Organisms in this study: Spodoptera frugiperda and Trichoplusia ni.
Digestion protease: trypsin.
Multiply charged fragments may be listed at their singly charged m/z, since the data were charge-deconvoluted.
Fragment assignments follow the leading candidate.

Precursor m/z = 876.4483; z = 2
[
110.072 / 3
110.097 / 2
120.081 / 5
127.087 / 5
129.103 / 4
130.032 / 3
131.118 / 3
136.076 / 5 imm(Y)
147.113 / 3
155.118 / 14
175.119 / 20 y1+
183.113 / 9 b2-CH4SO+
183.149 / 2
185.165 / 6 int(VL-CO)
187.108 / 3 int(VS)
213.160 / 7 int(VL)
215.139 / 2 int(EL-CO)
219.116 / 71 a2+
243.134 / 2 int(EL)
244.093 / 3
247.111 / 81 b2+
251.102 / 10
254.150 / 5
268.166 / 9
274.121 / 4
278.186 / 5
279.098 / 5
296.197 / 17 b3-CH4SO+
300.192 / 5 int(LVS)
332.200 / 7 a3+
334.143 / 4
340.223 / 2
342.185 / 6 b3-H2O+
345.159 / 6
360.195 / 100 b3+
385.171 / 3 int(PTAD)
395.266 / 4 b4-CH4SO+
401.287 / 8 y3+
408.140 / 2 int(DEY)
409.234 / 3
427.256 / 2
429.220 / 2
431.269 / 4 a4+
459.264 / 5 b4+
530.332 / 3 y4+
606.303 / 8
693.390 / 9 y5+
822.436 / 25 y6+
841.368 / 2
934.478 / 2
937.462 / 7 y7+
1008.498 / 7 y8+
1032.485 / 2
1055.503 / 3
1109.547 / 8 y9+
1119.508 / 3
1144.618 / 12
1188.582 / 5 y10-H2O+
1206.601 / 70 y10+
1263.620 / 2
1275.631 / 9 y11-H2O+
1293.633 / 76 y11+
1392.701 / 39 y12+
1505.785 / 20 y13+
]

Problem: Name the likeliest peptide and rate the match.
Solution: M(ox)VLVSPTADEYELLR (99%)

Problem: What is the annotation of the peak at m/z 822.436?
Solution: mz=822.436; ion=y6+; description=the last 6 residues (EYELLR), charge 1+

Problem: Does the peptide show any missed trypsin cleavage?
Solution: Missed sites: 0.